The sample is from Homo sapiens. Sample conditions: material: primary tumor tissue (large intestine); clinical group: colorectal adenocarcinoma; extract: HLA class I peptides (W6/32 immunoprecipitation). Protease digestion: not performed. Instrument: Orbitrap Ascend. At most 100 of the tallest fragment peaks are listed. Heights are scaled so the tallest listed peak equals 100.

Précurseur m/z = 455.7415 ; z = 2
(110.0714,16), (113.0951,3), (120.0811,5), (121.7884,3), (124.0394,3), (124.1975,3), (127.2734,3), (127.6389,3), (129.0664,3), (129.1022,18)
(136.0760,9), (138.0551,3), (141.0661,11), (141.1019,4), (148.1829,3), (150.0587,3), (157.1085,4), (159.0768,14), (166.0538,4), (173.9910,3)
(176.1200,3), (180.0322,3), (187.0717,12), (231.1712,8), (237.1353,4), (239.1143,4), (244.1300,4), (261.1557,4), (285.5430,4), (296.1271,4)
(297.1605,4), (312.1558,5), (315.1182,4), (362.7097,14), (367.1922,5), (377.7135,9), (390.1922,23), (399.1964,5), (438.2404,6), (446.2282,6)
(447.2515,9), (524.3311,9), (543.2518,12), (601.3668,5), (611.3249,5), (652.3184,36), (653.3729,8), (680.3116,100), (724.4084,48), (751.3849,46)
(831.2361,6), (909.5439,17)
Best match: GEAERHVL
Assignment confidence: very strong
Mods: none
Molecular formula: C38H63N13O13
Monoisotopic mass: 909.4668 Da
Precursor mass error: +1.8 ppm
Intensity explained: 56%
Bonds covered: 6 of 7
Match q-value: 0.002
Species: Homo sapiens
Observed mass: 909.468 Da
Order not fixed by the main ion series: G1-E2
Peak assignments: y2 at 231.1712, y4 at 524.3311, y5 at 653.3729, y6 at 724.4084, y6++ at 362.7097, b2 at 187.0717, b5 at 543.2518, b6 at 680.3116, b7++ at 390.1922, a2 at 159.0768, a6 at 652.3184, internal HV at 237.1353, imm. H at 110.0714